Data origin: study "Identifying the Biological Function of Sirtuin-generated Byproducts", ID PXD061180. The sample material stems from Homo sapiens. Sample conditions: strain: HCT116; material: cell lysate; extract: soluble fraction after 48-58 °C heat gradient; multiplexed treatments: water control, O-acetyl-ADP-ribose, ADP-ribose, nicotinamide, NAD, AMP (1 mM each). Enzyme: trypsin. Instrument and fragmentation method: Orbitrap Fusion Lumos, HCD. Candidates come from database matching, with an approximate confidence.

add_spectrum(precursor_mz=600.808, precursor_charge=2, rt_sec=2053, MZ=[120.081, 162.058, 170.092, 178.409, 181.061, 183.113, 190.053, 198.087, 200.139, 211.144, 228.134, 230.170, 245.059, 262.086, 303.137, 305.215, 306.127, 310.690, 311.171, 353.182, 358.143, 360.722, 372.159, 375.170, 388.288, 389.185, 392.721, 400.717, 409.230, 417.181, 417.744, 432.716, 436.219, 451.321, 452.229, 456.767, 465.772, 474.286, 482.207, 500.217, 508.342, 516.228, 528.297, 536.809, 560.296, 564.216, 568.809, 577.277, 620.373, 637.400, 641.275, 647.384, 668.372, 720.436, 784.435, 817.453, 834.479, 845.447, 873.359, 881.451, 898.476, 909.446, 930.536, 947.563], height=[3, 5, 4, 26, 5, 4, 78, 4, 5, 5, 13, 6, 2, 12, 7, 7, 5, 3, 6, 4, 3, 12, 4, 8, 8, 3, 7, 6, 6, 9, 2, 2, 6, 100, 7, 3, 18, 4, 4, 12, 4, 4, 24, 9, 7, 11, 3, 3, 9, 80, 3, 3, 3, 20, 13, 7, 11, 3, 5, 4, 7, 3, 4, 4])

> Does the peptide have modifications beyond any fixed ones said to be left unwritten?
Yes. What should be reported: acetylation on the N-terminus, oxidation on M1, oxidation on M5 and a TMTpro tag on K7.

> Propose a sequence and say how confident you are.
[Acetyl]-M[Oxidation]VGAM[Oxidation]WK[TMTpro]
Probability correct: 98%

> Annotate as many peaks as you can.
451.321 y(1)
637.400 y(2)
190.053 b(1)
720.436 y(3)-CH4SO
228.134 int. VGA
784.435 y(3)
500.217 b(5)-CH4SO
564.216 b(5)
620.373 y(2)-NH3
417.181 b(4)
375.170 int. VGAM[Oxidation]
305.215 intact tag
162.058 a(1)
353.182 b(4)-CH4SO
947.563 y(6)-CH4SO
568.809 p-CH4SO 2+
389.185 a(4)

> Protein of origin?
Probable serine carboxypeptidase CPVL (CPVL, Q9H3G5), residues 1 to 7.

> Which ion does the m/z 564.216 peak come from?
m/z 564.216 corresponds to b(5), i.e. the first 5 residues (MVGAM), charge 1+.

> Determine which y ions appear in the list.
y1, y2 and y3.

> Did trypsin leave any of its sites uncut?
Count: 0.